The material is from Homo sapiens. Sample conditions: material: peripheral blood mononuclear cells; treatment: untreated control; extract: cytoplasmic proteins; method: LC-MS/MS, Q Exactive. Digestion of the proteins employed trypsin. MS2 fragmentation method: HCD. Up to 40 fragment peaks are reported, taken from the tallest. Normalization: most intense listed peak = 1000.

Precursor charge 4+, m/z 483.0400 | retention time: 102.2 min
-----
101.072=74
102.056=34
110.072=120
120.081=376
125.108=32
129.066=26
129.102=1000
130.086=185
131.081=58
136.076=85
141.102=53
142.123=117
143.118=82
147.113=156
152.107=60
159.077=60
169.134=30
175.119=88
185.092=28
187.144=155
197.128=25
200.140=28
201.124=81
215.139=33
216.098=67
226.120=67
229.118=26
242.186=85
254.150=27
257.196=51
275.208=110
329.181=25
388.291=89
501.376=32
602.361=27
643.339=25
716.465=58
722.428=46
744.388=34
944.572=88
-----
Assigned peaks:
147.113  y1
275.208  y2
388.291  y3
501.376  y4
716.465  y6
944.572  y8
215.139  b2
744.388  b7
129.102  y1-H2O
130.086  y1-NH3
257.196  y2-H2O
197.128  b2-H2O
187.144  a2
329.181  int(LSQ)
101.072  Imm-Q
Assignment: LTTDKANIKDLSQILKK
Confidence: 99%
Modified residues: none
Monoisotopic mass: 1928.1306 Da
Matched intensity: 55%
Protein: Syntaxin-binding protein 2 (STXBP2, Q15833)
Precursor neutral mass: 1928.131 Da
Residues whose order the peaks leave open: L1-T2, T3-N7, I8-K9, D10-L11, S12-Q13